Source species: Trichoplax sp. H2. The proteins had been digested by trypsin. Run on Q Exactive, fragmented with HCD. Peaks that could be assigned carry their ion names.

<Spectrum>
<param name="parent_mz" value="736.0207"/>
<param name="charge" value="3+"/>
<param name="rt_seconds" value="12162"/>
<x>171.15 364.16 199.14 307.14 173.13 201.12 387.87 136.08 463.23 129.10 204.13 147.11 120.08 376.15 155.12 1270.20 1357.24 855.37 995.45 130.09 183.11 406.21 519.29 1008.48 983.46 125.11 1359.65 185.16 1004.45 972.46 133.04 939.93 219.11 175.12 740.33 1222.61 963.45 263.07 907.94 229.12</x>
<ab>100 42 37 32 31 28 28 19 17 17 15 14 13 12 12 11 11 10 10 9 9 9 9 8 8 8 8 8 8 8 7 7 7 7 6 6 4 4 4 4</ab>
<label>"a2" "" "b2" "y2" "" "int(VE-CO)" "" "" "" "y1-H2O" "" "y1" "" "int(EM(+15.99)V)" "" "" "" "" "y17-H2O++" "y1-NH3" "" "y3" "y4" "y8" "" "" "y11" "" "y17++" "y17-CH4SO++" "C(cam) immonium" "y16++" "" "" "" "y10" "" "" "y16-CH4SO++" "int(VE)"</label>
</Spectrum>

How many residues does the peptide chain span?
19 residues.

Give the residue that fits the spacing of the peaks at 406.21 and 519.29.
The two peaks differ by 113.08; this matches leucine or isoleucine (L/I), residue mass 113.08.

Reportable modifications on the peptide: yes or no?
Modified: yes (oxidation on M7, carbamidomethylation on C14 and carbamidomethylation on C18).

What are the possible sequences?
VVEGSEM(+15.99)VHTLTIC(+57.02)DIVC(+57.02)K 99%

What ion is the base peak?
m/z: 171.15 | Ion: a2 | Description: the first 2 residues (VV), charge 1+, minus CO

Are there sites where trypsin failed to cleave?
Zero missed sites.

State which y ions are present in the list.
y1, y2, y3, y4, y8, y10, y11, y16 and y17.